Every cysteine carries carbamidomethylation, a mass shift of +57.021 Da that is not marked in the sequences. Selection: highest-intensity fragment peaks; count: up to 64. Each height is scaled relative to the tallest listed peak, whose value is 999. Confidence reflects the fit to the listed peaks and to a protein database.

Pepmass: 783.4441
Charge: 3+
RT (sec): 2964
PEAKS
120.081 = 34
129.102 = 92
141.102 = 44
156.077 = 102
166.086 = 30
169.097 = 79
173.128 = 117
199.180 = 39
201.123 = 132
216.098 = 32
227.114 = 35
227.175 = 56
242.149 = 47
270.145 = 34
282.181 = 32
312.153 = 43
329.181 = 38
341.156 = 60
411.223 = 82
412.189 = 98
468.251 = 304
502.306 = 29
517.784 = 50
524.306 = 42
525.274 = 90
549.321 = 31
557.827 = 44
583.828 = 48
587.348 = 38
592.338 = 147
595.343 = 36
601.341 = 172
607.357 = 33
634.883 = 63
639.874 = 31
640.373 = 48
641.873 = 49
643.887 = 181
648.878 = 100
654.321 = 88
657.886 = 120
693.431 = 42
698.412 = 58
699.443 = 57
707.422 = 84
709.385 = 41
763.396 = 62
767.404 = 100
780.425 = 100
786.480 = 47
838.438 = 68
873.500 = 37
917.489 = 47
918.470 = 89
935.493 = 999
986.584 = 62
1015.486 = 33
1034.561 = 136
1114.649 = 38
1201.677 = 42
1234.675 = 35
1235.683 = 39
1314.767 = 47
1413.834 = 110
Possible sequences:
1) LSEKKISSIQSIVPALEIANAH - 0.99
Modifications: none | Molecular formula: C104H178N28O33 | Calculated monoisotopic mass: 2347.3111 Da | Bond coverage: 17 of 21 | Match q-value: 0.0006 | Taxon: Homo sapiens | Specificity: one end was not made by the enzyme | Order not fixed by the main ion series: L1-S2, E3-I6
Fragment annotation:
ion	m/z
internal PA-CO	141.102
y1	156.077
internal PA	169.097
a2	173.128
b2	201.123
internal QS	216.098
y2	227.114
internal IQ	242.149
internal PAL	282.181
b3-H2O	312.153
internal SIQ	329.181
y3	341.156
internal PALE	411.223
y4	412.189
y9^2	468.251
y10^2	517.784
internal PALEI	524.306
y5	525.274
b10^2	557.827
b11-H2O^2	592.338
internal PALEIA	595.343
b11^2	601.341
b12-H2O^2	648.878
y6	654.321
b12^2	657.886
b13-H2O^2	698.412
b6	699.443
b13^2	707.422
y7	767.404
b7	786.480
y8	838.438
b8	873.500
y9-H2O	917.489
y9-NH3	918.470
y9	935.493
b9	986.584
y10	1034.561
b10	1114.649
b11	1201.677
y12	1234.675
y12 13C	1235.683
b12	1314.767
b13	1413.834

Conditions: organism=Homo sapiens. Conditions of this sample: strain: HEK 293T; extract: chymotrypsin digest. Protein cleavage by chymotrypsin. How were the spectra acquired? On Q Exactive, using HCD.